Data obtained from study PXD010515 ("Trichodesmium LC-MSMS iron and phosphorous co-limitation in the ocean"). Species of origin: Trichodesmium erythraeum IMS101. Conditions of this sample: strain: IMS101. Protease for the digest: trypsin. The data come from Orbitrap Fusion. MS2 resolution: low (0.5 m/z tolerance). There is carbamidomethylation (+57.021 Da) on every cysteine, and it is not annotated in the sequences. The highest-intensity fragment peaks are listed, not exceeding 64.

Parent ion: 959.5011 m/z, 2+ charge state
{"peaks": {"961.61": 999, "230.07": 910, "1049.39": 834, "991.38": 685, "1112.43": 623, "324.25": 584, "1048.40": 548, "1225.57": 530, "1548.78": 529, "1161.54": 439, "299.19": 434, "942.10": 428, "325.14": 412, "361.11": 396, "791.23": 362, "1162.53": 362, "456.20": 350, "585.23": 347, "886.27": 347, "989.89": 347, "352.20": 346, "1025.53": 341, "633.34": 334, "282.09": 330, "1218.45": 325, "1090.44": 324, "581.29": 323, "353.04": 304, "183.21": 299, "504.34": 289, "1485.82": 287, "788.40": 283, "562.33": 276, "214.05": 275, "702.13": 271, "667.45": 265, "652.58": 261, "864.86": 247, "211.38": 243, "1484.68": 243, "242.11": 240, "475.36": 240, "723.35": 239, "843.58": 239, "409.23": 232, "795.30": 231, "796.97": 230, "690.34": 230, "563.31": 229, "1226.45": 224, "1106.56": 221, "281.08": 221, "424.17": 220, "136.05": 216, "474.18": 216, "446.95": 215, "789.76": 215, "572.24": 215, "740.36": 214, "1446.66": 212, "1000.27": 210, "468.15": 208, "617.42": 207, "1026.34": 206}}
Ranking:
1. QLGAPLLISSM[+15.9949]TGGTEQAK [firm]
Formula: C81H140N22O29S
Calculated mass: 1916.9877 Da
Mass error: -0.0 ppm
Bonds covered: 10 of 18
Protein match: Isopentenyl-diphosphate delta-isomerase (fni, Q115F6)
Location: 60-78
Species: Trichodesmium erythraeum
Measured neutral mass: 1916.988 Da
Order not fixed by the main ion series: Q1-L2, P5-L7, S10-M11, G14-T15, E16-K19
Fragment ions:
y11 1112.43
y12 1225.57
y15 1548.78
b3 299.19
y8 791.23
b4-H2O 352.20
y10 1025.53
y6 633.34
b3-NH3 282.09
y10-H2O 2+ 504.34
b8-H2O 788.40
b6-H2O 562.33
a2 214.05
b2 242.11
y4 475.36
y7 690.34
y12 M+1 1226.45
b3-H2O 281.08
y10 M+1 1026.34